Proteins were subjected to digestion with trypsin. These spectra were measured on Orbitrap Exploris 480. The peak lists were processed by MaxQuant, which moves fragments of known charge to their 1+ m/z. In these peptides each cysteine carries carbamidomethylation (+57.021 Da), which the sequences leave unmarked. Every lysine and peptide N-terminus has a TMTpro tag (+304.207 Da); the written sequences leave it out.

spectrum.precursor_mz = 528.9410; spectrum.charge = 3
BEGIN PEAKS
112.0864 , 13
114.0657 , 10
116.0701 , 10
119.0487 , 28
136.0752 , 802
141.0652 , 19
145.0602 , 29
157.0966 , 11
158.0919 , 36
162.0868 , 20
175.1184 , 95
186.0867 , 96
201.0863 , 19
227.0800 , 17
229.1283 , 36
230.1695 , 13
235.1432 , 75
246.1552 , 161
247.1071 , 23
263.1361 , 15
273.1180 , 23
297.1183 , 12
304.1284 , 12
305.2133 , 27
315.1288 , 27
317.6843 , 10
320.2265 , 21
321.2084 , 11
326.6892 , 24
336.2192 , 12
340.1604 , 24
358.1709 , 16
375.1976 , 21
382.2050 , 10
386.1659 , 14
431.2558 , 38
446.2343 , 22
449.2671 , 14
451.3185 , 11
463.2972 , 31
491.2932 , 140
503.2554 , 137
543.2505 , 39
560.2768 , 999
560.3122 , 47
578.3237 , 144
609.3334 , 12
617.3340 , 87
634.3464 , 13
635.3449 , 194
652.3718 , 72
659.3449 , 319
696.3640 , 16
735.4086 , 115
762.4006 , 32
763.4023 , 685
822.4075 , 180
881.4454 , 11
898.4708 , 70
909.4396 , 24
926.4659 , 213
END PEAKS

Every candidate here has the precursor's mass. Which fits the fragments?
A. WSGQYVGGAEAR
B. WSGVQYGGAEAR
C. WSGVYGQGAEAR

Chosen: A (WSGQYVGGAEAR). Count of matched b and y ions: 13 for A, 9 for B and 8 for C.

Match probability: 99%
Peak assignments: y6 (560.2768), Y immonium (136.0752), b4 (763.4023), y7 (659.3449), b5 (926.4659), b3 (635.3449), y8 (822.4075), y2 (246.1552), b2 (578.3237), b1 (491.2932), y5 (503.2554), a4 (735.4086), internal-GQ (186.0867), y1 (175.1184), b3-18 (617.3340), internal-YV-28 (235.1432), a5 (898.4708), b2-18 (560.3122), y6-17 (543.2505), y2-17 (229.1283), y1-17 (158.0919), a1 (463.2972), internal-SG (145.0602), internal-GGAE (315.1288), whole tag (305.2133), b5-17 (909.4396), internal-SGQ (273.1180), y4 (446.2343), y3 (375.1976), internal-AE (201.0863), y3-17 (358.1709), internal-YV (263.1361), R-17 immonium (112.0864), internal-VG (157.0966)